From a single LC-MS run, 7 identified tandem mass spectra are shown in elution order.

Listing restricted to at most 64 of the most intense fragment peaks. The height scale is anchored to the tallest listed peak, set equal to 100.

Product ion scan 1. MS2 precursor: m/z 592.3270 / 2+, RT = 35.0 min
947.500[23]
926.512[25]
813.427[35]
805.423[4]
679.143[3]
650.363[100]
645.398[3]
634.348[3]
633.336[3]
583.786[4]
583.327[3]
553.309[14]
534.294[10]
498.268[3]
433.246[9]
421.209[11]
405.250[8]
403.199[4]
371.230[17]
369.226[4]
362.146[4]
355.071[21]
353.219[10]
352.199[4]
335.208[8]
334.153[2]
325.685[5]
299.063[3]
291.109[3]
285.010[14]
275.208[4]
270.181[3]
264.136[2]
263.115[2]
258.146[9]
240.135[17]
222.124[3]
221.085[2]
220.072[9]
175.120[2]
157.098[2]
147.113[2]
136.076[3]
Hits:
1) EKLYPPSPPR (firm, 99%)
Modifications: none; Error: -0.2 ppm; Explained intensity: 64%
What each peak is: y(6) (650.363); y(7) (813.427); y(8) (926.512); b(3) (371.230); b(2)-H2O (240.135); y(5) (553.309); b(4) (534.294); b(3)-H2O (353.219); b(2) (258.146); internal KLY (405.250); y(6)(2+) (325.685); y(3)-NH3 (352.199); y(3) (369.226); y(6)-NH3 (633.336); imm(Y) (136.076); precursor-H2O(2+) (583.327); y(1) (175.120)

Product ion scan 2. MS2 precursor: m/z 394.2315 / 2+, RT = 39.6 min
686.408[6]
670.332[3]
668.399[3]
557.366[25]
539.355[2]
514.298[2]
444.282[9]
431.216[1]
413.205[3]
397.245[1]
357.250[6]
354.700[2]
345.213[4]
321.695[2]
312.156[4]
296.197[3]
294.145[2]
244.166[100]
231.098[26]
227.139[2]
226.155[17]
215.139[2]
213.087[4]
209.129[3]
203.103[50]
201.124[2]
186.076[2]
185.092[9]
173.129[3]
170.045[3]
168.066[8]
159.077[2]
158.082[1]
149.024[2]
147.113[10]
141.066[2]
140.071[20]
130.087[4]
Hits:
1) TELSIPK (firm, 99%)
Modifications: none; Error: -0.3 ppm; Explained intensity: 78%
What each peak is: y(2) (244.166); a(2) (203.103); b(2) (231.098); y(5) (557.366); y(2)-H2O (226.155); y(1) (147.113); y(4) (444.282); y(3) (357.250); y(6) (686.408); y(1)-NH3 (130.087); b(2)-H2O (213.087); internal LS-CO (173.129); b(4)-H2O (413.205); y(6)-H2O (668.399); internal LS (201.124); y(2)-NH3 (227.139); y(5)-H2O (539.355); b(4) (431.216)

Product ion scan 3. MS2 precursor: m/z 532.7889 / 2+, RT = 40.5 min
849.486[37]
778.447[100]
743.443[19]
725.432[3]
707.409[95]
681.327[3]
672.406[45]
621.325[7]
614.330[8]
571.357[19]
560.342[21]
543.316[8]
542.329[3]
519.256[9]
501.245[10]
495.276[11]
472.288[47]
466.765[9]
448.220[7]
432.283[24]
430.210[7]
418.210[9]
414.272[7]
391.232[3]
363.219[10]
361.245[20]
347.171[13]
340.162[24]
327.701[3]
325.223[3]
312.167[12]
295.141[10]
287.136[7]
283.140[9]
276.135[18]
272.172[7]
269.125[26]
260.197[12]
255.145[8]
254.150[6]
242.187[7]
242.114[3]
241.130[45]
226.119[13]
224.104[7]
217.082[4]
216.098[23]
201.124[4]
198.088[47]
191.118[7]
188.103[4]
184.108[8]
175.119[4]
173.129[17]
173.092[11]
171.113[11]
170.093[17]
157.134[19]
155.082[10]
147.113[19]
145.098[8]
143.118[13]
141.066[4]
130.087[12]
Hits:
1) GGTAAFQATLK (firm, 99%)
Modifications: none; Error: -2.8 ppm; Explained intensity: 58%
What each peak is: y(7) (778.447); y(6) (707.409); b(3)-H2O (198.088); y(8) (849.486); b(4)-H2O (269.125); y(4) (432.283); b(5)-H2O (340.162); b(3) (216.098); y(5) (560.342); y(3) (361.245); y(1) (147.113); internal FQ (276.135); internal AFQ (347.171); y(1)-NH3 (130.087); y(2) (260.197); y(10)-H2O(2+) (495.276); internal TA (173.092); internal TA-H2O (155.082); internal AAFQ (418.210); y(9)-H2O(2+) (466.765); y(5)-NH3 (543.316); internal TA-CO (145.098); y(2)-H2O (242.187); internal FQAT (448.220); y(4)-H2O (414.272); b(4) (287.136); a(3) (188.103); y(5)-H2O (542.329)

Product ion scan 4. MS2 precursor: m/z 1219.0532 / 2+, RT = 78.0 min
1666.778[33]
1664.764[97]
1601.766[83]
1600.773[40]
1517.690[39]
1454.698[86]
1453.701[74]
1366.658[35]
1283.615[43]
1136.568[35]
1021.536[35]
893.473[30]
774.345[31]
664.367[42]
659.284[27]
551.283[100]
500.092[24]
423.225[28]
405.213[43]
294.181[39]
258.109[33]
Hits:
1) AGAEGSSNVFSM[Oxidation]FDQTQIQEFK (good, 90%)
Modifications: oxidation on M12; Error: +0.6 ppm; Explained intensity: 80%
What each peak is: y(4) (551.283); y(13) (1664.764); y(12)-CH4SO+i (1454.698); y(12)-CH4SO (1453.701); y(10) (1283.615); y(3)-H2O (405.213); y(5) (664.367); y(13)-CH4SO (1600.773); y(12) (1517.690); y(2) (294.181); y(9) (1136.568); y(8) (1021.536); y(11)-CH4SO (1366.658); internal QE (258.109); y(7) (893.473); y(3) (423.225)

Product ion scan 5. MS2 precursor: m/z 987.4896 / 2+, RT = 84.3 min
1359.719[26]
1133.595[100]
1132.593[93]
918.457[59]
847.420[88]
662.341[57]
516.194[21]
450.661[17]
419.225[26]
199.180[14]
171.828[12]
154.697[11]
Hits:
1) GAEEEVQVTLAGGAPWGFR (good, 90%)
Modifications: none; Error: +0.2 ppm; Explained intensity: 85%
What each peak is: y(11)+i (1133.595); y(11) (1132.593); y(8) (847.420); y(9) (918.457); y(5) (662.341); y(13) (1359.719); b(5) (516.194)

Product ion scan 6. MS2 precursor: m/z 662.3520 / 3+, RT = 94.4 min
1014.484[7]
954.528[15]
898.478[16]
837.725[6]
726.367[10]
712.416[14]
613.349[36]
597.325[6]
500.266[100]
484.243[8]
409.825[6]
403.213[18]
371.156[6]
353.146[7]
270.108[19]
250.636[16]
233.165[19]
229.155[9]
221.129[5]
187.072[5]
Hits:
1) IFPGDTILETGEVIPPMR (good, 90%)
Modifications: none; Error: +0.1 ppm; Explained intensity: 80%
What each peak is: y(4) (500.266); y(5) (613.349); a(2) (233.165); internal PGD (270.108); y(3) (403.213); y(4)(2+) (250.636); y(8) (898.478); y(6) (712.416); internal PGDTI (484.243); internal PGDTIL (597.325); internal PGDT (371.156); internal GE (187.072)

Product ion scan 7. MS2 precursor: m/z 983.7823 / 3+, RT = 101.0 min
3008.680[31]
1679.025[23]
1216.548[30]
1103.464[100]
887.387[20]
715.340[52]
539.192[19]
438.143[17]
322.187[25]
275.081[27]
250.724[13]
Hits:
1) C[Carbamidomethyl]NYTIVSDNFFTVTALSEGDTYEFR (good, 90%)
Modifications: carbamidomethylation on C1; Error: +2.6 ppm; Explained intensity: 81%
What each peak is: y(9) (1103.464); y(5) (715.340); y(10) (1216.548); b(2) (275.081); y(2) (322.187); y(7) (887.387); b(4) (539.192); b(3) (438.143)

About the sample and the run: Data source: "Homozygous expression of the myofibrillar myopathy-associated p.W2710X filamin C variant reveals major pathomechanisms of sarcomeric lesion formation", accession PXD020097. Sample organism: Mus musculus. The study examines homozygous knock-in mice carrying the myofibrillar myopathy-associated filamin C p.W2711X truncation to uncover mechanisms of sarcomeric lesion formation. Type I and type II fibers were laser-microdissected from soleus muscle of homozygous and wild-type mice and compared by label-free spectral-counting proteomics. Laser microdissection of type I and II soleus fiber sarcoplasm; formic acid lysis, reduction/alkylation, tryptic digestion; ~200 ng peptides on UltiMate 3000 nano LC coupled to Q Exactive, label-free DDA; Mascot search, spectral counting. Conditions of this sample: material: soleus muscle fiber sarcoplasm, laser-microdissected; extract: tryptic digest. The proteins were cleaved with trypsin. Measurements were performed with Q Exactive as the instrument.